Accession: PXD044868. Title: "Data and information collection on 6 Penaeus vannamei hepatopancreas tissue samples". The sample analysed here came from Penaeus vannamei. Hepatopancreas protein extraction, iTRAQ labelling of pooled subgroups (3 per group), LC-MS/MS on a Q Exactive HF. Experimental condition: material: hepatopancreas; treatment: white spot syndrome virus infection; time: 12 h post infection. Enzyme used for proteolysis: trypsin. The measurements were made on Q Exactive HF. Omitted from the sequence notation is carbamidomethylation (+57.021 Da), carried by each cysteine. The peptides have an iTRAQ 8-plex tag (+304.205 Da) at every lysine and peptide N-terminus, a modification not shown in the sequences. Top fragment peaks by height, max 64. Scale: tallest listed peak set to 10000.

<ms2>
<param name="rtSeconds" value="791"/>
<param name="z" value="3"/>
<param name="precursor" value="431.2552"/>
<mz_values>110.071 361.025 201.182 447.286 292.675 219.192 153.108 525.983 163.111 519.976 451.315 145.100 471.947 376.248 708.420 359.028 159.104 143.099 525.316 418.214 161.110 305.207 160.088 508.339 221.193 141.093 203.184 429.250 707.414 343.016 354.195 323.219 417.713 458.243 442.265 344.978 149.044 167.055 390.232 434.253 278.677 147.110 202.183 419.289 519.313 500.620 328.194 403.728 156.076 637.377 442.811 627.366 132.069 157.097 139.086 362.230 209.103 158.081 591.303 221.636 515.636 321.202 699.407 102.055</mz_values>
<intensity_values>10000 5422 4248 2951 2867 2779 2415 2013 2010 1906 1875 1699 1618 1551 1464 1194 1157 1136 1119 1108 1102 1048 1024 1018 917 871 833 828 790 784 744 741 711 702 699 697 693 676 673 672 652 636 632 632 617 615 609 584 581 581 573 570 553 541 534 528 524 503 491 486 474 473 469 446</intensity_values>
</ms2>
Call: AAHAEGK (prob. 0.99)
Modifications: only the fixed ones; Molecular formula: C42[13C]14H94N16[15N]2O16; Calculated monoisotopic mass: 1290.7506 Da; Backbone bonds with an ion: 6 of 6; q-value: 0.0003; Precursor neutral mass: 1290.744 Da
Explained peaks:
m/z 110.071: Imm-H
m/z 447.286: b_2
m/z 292.675: b_3(2+)
m/z 451.315: y_1
m/z 376.248: b_1
m/z 708.420: y_4
m/z 508.339: y_2
m/z 419.289: a_2
m/z 328.194: b_4(2+)
m/z 637.377: y_3
m/z 102.055: Imm-E